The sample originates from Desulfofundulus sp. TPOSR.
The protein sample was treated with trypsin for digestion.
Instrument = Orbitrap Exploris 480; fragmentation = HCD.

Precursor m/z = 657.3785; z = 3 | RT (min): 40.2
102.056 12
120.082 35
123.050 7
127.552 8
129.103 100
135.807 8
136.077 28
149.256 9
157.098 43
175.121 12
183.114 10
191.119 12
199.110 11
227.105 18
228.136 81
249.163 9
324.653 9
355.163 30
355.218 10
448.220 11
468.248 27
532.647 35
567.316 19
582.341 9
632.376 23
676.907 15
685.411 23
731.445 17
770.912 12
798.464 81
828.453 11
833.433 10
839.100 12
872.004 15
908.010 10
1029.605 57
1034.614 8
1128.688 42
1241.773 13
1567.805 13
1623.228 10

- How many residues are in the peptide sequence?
  It contains 18 residues.

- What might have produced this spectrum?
  GVAFPEQIVGQLVTEKVR
Probability correct: 99%

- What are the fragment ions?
  a2 = 129.10 | b3 = 228.14 | y14²⁺ = 798.46 | y9 = 1029.61 | b2 = 157.10 | y10 = 1128.69 | imm F = 120.08 | PEQ internal = 355.16 | PEQI internal = 468.25 | y12²⁺ = 685.41 | y5 = 632.38 | PEQIV internal = 567.32 | PE internal = 227.11 | y6 = 731.45 | y12-NH3²⁺ = 676.91 | y15²⁺ = 872.00 | y11 = 1241.77 | imm E = 102.06 | y1 = 175.12 | PE-CO internal = 199.11

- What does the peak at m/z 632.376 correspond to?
  The ion y5 gives the peak at m/z 632.376; it corresponds to the last 5 residues (TEKVR), charge 1+.

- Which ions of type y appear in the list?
  y1, y5, y6, y9, y10, y11, y12, y14 and y15.